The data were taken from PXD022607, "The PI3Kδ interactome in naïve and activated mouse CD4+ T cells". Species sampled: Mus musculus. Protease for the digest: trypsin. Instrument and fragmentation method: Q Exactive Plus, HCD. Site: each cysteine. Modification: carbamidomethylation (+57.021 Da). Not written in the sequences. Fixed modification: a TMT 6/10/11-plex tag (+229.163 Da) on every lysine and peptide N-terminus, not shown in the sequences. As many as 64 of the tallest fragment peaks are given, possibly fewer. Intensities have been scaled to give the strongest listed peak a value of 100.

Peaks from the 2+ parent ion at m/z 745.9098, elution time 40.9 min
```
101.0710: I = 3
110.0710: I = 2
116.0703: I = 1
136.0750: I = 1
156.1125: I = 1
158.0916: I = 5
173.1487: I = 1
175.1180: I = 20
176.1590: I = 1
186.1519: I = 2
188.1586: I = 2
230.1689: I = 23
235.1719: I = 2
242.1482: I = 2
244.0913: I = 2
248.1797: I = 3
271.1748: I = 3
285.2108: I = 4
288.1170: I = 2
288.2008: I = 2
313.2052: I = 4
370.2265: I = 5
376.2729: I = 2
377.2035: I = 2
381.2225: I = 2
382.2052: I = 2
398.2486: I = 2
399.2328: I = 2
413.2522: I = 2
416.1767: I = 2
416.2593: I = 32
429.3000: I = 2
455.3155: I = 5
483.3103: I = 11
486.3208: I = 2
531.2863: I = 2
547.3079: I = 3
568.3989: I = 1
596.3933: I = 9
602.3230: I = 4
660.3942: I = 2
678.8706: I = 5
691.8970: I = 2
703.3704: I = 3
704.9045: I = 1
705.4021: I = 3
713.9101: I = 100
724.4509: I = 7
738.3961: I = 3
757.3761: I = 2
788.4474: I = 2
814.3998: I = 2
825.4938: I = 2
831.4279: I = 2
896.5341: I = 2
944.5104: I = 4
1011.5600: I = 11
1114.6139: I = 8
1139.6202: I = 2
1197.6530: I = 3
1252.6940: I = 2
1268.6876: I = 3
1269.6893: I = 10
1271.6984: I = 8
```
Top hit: M[Oxidation]GLIQTADQLR (0.99)
Mods: oxidation on M1; Molecular formula: C60[13C]4H112N17[15N]O20S; Share of listed intensity explained: 76%; Backbone bonds with an ion: 9 of 10; Neutral mass: 1489.805 Da; Order not shown by the fragments: G2-L3
Peak identities:
```
101.0710: I = 3 [imm Q]
110.0710: I = 2 [?]
116.0703: I = 1 [?]
136.0750: I = 1 [?]
156.1125: I = 1 [?]
158.0916: I = 5 [y1-17]
173.1487: I = 1 [?]
175.1180: I = 20 [y1]
176.1590: I = 1 [?]
186.1519: I = 2 [?]
188.1586: I = 2 [?]
230.1689: I = 23 [whole tag]
235.1719: I = 2 [?]
242.1482: I = 2 [?]
244.0913: I = 2 [?]
248.1797: I = 3 [?]
271.1748: I = 3 [y2-17]
285.2108: I = 4 [?]
288.1170: I = 2 [int TAD]
288.2008: I = 2 [y2]
313.2052: I = 4 [?]
370.2265: I = 5 [b2-64]
376.2729: I = 2 [?]
377.2035: I = 2 [b1]
381.2225: I = 2 [?]
382.2052: I = 2 [?]
398.2486: I = 2 [y3-18]
399.2328: I = 2 [y3-17]
413.2522: I = 2 [?]
416.1767: I = 2 [int QTAD]
416.2593: I = 32 [y3]
429.3000: I = 2 [?]
455.3155: I = 5 [?]
483.3103: I = 11 [b3-64]
486.3208: I = 2 [?]
531.2863: I = 2 [y4]
547.3079: I = 3 [b3]
568.3989: I = 1 [?]
596.3933: I = 9 [b4-64]
602.3230: I = 4 [y5]
660.3942: I = 2 [b4]
678.8706: I = 5 [?]
691.8970: I = 2 [?]
703.3704: I = 3 [y6]
704.9045: I = 1 [?]
705.4021: I = 3 [?]
713.9101: I = 100 [precursor-64^2+]
724.4509: I = 7 [b5-64]
738.3961: I = 3 [?]
757.3761: I = 2 [?]
788.4474: I = 2 [b5]
814.3998: I = 2 [y7-17]
825.4938: I = 2 [b6-64]
831.4279: I = 2 [y7]
896.5341: I = 2 [b7-64]
944.5104: I = 4 [y8]
1011.5600: I = 11 [b8-64]
1114.6139: I = 8 [y10]
1139.6202: I = 2 [b9-64]
1197.6530: I = 3 [?]
1252.6940: I = 2 [?]
1268.6876: I = 3 [?]
1269.6893: I = 10 [?]
1271.6984: I = 8 [?]
```